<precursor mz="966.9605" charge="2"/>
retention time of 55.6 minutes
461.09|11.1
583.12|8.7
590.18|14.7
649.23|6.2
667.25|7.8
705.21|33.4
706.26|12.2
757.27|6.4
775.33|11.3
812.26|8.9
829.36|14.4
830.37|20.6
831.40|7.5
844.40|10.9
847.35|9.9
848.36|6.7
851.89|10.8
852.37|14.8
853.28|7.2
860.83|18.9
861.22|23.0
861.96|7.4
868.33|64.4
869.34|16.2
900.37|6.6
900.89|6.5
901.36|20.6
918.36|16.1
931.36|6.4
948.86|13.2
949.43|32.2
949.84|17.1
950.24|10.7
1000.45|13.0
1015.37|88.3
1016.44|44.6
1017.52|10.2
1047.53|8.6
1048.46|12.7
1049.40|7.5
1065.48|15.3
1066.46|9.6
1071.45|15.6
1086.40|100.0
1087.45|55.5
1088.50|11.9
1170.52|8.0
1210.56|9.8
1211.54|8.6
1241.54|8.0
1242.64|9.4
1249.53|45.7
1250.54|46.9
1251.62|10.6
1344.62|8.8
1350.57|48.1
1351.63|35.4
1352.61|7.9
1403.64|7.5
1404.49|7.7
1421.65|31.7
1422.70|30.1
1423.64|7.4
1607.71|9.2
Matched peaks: y5 = 461.09; y6 = 590.18; y7 = 705.21; y8 = 868.33; y9 = 1015.37; y10 = 1086.40; y11 = 1249.53; y12 = 1350.57; y13 = 1421.65; y14(2+) = 775.33; y16(2+) = 860.83; b6 = 583.12; b8 = 847.35; b9 = 918.36; b10 = 1065.48; y13-H2O = 1403.64; y13-NH3 = 1404.49; b7-NH3 = 667.25; b8-H2O = 829.36; b8-NH3 = 830.37; b9-H2O = 900.37; b9-NH3 = 901.36; b10-H2O = 1047.53; b10-NH3 = 1048.46; b11-H2O = 1210.56; y7 13C = 706.26; b8-NH3 13C = 831.40; b8 13C = 848.36; y8 13C = 869.34; y9 13C = 1016.44; b10-NH3 13C = 1049.40; b10 13C = 1066.46; y10 13C = 1087.45; y12 13C = 1351.63; y13 13C = 1422.70
Possible peptides:
1. LVNGQATYAFYDEGTAGR	99%
Formula: C85H125N23O29 | Theoretical neutral mass: 1931.9014 Da | Intensity explained: 71% | Neutral mass: 1931.906 Da | Residues whose order the peaks leave open: L1-V2, N3-G4, G14-R18

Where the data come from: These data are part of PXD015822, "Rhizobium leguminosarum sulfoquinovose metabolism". The sample comes from Rhizobium cf. leguminosarum. Recorded for this sample: material: whole cell lysate; treatment: sulfoquinovose. The protease used was trypsin. Precursors were fragmented using CID; instrument: LTQ Orbitrap Elite. Expect fragment mass errors of up to 0.5 m/z.